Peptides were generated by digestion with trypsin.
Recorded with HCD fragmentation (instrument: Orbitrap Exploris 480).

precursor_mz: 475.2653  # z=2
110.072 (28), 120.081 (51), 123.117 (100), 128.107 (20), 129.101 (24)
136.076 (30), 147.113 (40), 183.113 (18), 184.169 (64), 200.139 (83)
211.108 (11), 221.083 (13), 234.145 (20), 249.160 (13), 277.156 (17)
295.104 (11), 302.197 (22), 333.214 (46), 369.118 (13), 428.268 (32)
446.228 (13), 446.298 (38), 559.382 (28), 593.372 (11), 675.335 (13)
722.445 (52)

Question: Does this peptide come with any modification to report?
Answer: Yes. Present: carbamidomethylation on C5.

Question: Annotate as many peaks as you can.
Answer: 147.113: y_1 +K; 234.145: y_2 +S; 333.214: y_3 +V; 200.139: b_2 +KA; 129.101: y_1-H2O; 183.113: b_2-NH3

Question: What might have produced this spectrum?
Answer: KARTC[+57.0215]VSK [firm]

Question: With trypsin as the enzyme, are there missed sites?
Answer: The count is 2, after K1 and R3.

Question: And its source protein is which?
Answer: Isoform 3 of Obscurin-like protein 1 (OBSL1, O75147-1), residues 1329 to 1336.